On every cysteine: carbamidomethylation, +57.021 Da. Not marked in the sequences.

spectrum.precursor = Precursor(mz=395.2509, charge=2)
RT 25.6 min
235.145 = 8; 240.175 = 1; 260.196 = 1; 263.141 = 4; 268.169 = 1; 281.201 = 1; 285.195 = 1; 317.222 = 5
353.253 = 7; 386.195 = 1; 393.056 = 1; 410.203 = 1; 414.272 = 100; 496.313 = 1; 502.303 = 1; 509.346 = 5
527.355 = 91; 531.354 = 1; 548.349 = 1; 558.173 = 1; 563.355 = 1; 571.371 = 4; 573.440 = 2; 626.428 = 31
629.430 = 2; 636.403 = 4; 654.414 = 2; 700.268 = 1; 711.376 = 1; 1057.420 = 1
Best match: YVIPGLK - 99%
Modifications: none
Calculated mass: 788.4796 Da
Error: +9.6 ppm
Matched intensity: 85%
Peak assignments:
- a2, 235.145
- y2, 260.196
- b2, 263.141
- int(IPG), 268.169
- y3, 317.222
- y4, 414.272
- y5, 527.355
- y6, 626.428

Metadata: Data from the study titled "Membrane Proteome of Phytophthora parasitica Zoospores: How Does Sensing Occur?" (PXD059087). Species of origin: Phytophthora nicotianae. Sample details: material: zoospore cell body membrane fraction; time: zoospore stage; medium: V8 liquid medium, then 2% water agar for 7 days, zoospores released in water; extract: membrane-enriched (Mem-PER), SDS-PAGE gel band in-gel tryptic digest. Peptides were generated by digestion with trypsin. Run on timsTOF Pro.